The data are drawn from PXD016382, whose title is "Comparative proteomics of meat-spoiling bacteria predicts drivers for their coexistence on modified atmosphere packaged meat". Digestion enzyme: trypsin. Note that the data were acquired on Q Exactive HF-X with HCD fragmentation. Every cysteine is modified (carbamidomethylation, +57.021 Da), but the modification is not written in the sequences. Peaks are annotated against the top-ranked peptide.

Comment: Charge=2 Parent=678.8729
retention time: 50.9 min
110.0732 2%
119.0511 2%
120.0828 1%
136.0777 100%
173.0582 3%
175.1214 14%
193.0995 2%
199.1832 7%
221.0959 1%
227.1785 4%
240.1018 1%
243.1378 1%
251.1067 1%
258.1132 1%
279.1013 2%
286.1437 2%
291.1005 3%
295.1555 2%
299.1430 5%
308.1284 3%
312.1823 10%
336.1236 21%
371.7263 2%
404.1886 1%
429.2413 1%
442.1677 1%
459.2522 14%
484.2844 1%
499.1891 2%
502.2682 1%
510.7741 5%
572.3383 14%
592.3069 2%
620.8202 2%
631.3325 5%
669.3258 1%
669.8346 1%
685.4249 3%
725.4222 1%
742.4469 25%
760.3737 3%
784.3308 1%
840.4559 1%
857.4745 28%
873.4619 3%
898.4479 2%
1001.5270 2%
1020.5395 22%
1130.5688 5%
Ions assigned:
175.1214,y1+
199.1832,a2+
227.1785,b2+
484.2844,b4+
631.3325,y5+
760.3737,y6+
873.4619,y7+
1001.5270,y8+
1130.5688,y9+
ID: IIEQIEPLMDR
Est. probability: 90%
Also possible: none
Molecular formula: C59H101N15O19S
Calculated mass: 1355.7119 Da
Share of listed intensity explained: 13%
Bonds covered: 6 of 10
From protein: Nuclease SbcCD subunit D (sbcD, A0A2X0QUS5)
Location: 153-163
Organism: Brochothrix thermosphacta
Neutral mass: 1355.731 Da
Order not shown by the fragments: P7-D10
Looks chimeric with: DGYYDGLLFHR (2+), giving b2+ 173.0582, y2+ 312.1823, b3+ 336.1236, y3+ 459.2522, b4+ 499.1891, y4+ 572.3383, y5+ 685.4249, y6+ 742.4469, b7+ 784.3308, y7+ 857.4745, y8+ 1020.5395